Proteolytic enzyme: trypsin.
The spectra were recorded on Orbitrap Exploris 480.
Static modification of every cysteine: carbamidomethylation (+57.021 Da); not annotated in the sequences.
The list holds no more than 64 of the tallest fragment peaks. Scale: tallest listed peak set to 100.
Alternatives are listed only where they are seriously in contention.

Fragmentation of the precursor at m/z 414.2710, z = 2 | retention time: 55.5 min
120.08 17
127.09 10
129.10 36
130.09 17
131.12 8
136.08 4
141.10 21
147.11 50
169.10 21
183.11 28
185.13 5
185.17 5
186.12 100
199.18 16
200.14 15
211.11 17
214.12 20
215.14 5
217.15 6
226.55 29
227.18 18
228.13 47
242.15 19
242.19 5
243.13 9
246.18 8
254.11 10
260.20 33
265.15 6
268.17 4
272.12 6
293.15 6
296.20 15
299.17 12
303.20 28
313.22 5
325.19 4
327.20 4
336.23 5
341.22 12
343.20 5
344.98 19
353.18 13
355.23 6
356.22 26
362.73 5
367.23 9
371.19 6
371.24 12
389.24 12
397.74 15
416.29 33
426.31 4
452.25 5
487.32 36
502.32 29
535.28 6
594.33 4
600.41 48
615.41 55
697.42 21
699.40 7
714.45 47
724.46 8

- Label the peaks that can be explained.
  y1 147.11
y2 246.18
y3 303.20
y4 416.29
y5 487.32
y6 600.41
y7 714.45
b2 228.13
b3 341.22
y1-H2O 129.10
y1-NH3 130.09
y7-NH3 697.42
b2-NH3 211.11
a2 200.14
a3 313.22
int ALG 242.15
int NLA 299.17
int LALG 355.23

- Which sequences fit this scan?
  LNLALGVK - 99%

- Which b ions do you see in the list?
  b2 and b3.

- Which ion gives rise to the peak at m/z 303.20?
  That peak, m/z 303.20, is y3: the last 3 residues (GVK), charge 1+.

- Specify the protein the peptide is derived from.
  Arginine--tRNA ligase (argS, H9UA12), residues 517 to 524.